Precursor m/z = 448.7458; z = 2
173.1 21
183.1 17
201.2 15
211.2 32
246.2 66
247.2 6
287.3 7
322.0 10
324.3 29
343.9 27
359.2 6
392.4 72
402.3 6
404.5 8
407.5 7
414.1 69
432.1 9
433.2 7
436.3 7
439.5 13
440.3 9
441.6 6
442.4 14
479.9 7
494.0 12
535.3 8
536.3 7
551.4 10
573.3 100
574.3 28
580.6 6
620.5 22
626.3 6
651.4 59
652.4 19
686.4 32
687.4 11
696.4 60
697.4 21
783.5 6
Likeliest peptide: LPLPDDAR 0.99
Formula: C39H65N11O13
Calculated mass: 895.4763 Da
Precursor mass error: +0.8 ppm
Share of listed intensity explained: 59%
Peak annotations: a2 = 183.1; b2 = 211.2; y2 = 246.2; y5^2+ = 287.3; b3 = 324.3; y6^2+ = 343.9; y7^2+ = 392.4; b5 = 536.3; y5 = 573.3; y5 isotope = 574.3; b6 = 651.4; b6 isotope = 652.4; y6 = 686.4; y6 isotope = 687.4; y7 = 783.5

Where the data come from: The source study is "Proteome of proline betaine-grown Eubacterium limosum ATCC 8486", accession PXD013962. The sample analysed here came from Eubacterium limosum. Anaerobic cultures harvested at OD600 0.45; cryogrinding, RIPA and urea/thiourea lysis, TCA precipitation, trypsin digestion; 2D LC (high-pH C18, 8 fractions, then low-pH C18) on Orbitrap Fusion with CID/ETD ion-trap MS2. Experimental condition: strain: ATCC 8486; material: cells; medium: defined medium with 50 mM proline betaine; treatment: growth substrate proline betaine. Cleaved with trypsin. Instrument: Orbitrap Fusion. MS2 resolution: low (0.5 m/z tolerance).